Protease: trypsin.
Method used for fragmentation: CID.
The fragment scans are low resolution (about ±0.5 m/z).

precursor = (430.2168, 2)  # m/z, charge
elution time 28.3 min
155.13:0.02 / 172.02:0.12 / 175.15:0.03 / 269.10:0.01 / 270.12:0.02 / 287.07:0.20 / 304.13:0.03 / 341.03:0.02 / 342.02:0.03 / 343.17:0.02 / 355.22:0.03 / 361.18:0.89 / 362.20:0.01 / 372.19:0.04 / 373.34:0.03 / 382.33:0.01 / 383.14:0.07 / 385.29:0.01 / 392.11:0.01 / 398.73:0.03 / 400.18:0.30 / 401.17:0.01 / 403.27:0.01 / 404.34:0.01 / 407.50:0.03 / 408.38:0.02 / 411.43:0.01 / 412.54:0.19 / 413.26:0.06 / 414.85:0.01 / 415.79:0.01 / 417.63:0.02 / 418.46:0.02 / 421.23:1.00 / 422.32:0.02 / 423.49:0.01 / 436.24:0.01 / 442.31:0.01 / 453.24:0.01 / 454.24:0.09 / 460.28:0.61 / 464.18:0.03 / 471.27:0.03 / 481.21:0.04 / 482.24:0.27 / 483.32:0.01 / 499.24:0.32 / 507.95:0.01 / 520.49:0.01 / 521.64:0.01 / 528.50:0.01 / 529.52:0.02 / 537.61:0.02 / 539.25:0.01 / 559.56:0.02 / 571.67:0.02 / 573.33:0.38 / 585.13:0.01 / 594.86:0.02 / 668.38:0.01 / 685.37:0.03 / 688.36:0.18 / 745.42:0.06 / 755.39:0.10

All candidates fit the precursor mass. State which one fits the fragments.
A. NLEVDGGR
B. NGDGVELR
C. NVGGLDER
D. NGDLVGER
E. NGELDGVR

Candidate D: NGDLVGER. Matched b and y fragment ions: 6 for A, 9 for B, 5 for C, 13 for D and 8 for E.

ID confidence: 99%
Assigned peaks: 421.23 [precursor-H2O 2+], 361.18 [y3], 460.28 [y4], 573.33 [y5], 499.24 [b5], 400.18 [b4], 482.24 [b5-NH3], 287.07 [b3], 688.36 [y6], 172.02 [b2], 383.14 [b4-NH3], 745.42 [y7], 481.21 [b5-H2O], 372.19 [a4], 471.27 [a5], 175.15 [y1], 685.37 [b7], 304.13 [y2], 155.13 [b2-NH3], 270.12 [b3-NH3], 401.17 [b4 isotope], 362.20 [y3 isotope], 483.32 [b5-NH3 isotope]